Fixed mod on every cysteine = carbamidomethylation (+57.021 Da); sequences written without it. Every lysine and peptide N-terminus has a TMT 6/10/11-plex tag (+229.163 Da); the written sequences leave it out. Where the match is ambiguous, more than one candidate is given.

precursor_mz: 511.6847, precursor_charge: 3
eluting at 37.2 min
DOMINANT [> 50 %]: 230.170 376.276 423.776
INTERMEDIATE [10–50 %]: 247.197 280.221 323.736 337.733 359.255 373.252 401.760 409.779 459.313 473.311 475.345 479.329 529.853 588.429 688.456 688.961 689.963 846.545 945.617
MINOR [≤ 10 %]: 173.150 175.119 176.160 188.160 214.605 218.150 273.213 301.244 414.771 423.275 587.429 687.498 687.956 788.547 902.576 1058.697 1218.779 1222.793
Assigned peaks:
y(1) 376.276
y(2) 475.345
y(3) 588.429
y(4) 687.498
y(5) 788.547
b(1) 587.429
b(2)++ 337.733
b(3)++ 373.252
b(4) 846.545
b(4)++ 423.776
b(5) 945.617
b(5)++ 473.311
b(6) 1058.697
b(6)++ 529.853
b(4)-H2O++ 414.771
whole tag 230.170
Sequence: KSATVLVK, near certain, 99%
PTMs: only the fixed ones
Elemental formula: C62[13C]12H132N13[15N]3O17
Theoretical neutral mass: 1532.0270 Da
Mass error: +3.4 ppm
Share of listed intensity explained: 62%
Protein's organism: Mus musculus
Measured neutral mass: 1532.032 Da
Order not shown by the fragments: none

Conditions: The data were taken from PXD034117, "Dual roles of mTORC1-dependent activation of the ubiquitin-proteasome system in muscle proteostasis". Organism: Mus musculus. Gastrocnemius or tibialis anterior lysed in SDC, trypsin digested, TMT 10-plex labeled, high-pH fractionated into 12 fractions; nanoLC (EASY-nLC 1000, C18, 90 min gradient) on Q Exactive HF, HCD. Conditions of this sample: material: skeletal muscle. The digesting enzyme was trypsin. The mass spectrometer was Q Exactive HF.